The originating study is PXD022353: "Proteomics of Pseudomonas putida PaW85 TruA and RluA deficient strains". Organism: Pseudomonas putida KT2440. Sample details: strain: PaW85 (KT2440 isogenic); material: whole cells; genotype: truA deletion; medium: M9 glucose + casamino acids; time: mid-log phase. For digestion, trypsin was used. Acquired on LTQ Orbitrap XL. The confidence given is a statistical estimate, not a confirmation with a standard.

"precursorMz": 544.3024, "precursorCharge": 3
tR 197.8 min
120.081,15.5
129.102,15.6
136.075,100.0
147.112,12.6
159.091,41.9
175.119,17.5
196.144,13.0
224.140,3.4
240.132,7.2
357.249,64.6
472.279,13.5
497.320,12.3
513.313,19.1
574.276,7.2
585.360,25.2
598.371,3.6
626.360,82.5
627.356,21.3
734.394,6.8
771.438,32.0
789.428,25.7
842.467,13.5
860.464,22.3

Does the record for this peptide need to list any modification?
Negative.

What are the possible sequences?
RGLVAEYAWLDPLK (prob. 0.99)

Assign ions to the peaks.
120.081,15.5 unknown
129.102,15.6 y1-H2O
136.075,100.0 imm Y
147.112,12.6 y1
159.091,41.9 imm W
175.119,17.5 unknown
196.144,13.0 unknown
224.140,3.4 unknown
240.132,7.2 unknown
357.249,64.6 y3
472.279,13.5 y4
497.320,12.3 b5
513.313,19.1 unknown
574.276,7.2 unknown
585.360,25.2 y5
598.371,3.6 a6
626.360,82.5 b6
627.356,21.3 unknown
734.394,6.8 b13-NH3++
771.438,32.0 y6
789.428,25.7 b7
842.467,13.5 y7
860.464,22.3 b8